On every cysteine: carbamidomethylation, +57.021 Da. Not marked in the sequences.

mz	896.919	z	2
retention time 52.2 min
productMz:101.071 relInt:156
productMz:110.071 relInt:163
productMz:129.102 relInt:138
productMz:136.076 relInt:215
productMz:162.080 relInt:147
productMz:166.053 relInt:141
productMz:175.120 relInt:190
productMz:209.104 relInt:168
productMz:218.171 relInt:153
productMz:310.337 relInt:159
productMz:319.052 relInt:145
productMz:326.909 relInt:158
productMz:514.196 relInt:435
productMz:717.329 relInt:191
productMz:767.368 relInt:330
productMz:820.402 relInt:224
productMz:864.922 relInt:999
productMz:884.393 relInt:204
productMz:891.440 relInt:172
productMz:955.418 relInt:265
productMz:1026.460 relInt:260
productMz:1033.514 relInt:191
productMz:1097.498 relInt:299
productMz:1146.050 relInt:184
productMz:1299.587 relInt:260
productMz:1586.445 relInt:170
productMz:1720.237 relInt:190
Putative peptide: SSLAAEHAAAGAFDTAM(+15.99)R (confidence 90%)
Elemental formula: C74H117N23O27S; Monoisotopic mass: 1791.8210 Da; Matched intensity: 38%; Measured neutral mass: 1791.823 Da; Residues the ladder does not order: S1-H7, G11-D14, T15-M17
What each peak is: [(175.120, "y1"), (884.393, "y8"), (955.418, "y9"), (1026.460, "y10"), (1097.498, "y11"), (767.368, "b8"), (1299.587, "b14"), (820.402, "b9-H2O"), (891.440, "b10-H2O"), (110.071, "immonium H")]

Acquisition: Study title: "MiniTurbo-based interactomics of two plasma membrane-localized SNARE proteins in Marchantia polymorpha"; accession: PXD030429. Sample organism: Marchantia polymorpha. The protease used was trypsin. Instrument = Q Exactive; fragmentation = HCD.